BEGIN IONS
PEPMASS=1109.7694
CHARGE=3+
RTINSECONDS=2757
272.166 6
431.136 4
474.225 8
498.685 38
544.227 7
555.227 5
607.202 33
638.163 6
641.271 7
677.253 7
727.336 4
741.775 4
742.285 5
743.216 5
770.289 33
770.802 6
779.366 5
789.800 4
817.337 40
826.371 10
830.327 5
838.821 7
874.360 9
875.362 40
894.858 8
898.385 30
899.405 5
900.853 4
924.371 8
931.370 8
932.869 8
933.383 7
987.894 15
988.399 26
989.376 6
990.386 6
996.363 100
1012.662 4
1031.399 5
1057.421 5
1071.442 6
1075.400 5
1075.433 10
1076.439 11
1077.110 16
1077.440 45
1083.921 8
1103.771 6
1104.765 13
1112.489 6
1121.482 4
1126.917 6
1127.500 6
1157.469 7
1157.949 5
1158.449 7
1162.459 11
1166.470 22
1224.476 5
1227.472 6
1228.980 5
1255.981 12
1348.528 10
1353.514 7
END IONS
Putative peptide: M(ox)QEDSPLGGGSSGEDDPLGEEDLPSEEDS(ph)PR
Reliability: fair
Lower-ranked matches: M(ox)QEDSPLGGGSSGEDDPLGEEDLPS(ph)EEDSPR, speculative
Positional isomers that this scan does not fully resolve.
Protein: Carbonic anhydrase 9 (CA9, Q16790)
Position in protein: 43-73
Observed mass: 3326.286 Da
Assignments (first sequence):
  996.363 y8
  498.685 y8^2+
  555.227 y9^2+
  1224.476 y10
  1353.514 y11
  677.253 y11^2+
  741.775 y12^2+
  770.289 y13^2+
  875.362 y15^2+
  932.869 y16^2+
  990.386 y17^2+
  1227.472 y23^2+
  1255.981 y24^2+
  607.202 b5
  817.337 b7
  874.360 b8
  931.370 b9
  988.399 b10
  1075.433 b11
  1162.459 b12
  1348.528 b14
  898.385 y8-H3PO4
  826.371 y15-H3PO4^2+
  924.371 y16-NH3^2+
  1057.421 b11-H2O
  1077.110 precursor-H3PO4^3+
  1103.771 precursor-H2O^3+
  431.136 internal-GEED
  641.271 internal-PLGEED
  1076.439 b11 isotope
  1077.440 precursor-H3PO4^3+ isotope

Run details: Source organism: Homo sapiens. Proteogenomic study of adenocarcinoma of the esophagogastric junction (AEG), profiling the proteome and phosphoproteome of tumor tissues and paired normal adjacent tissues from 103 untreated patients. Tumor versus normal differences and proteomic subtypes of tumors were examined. Digested with trypsin. Analysis was carried out on autoflex.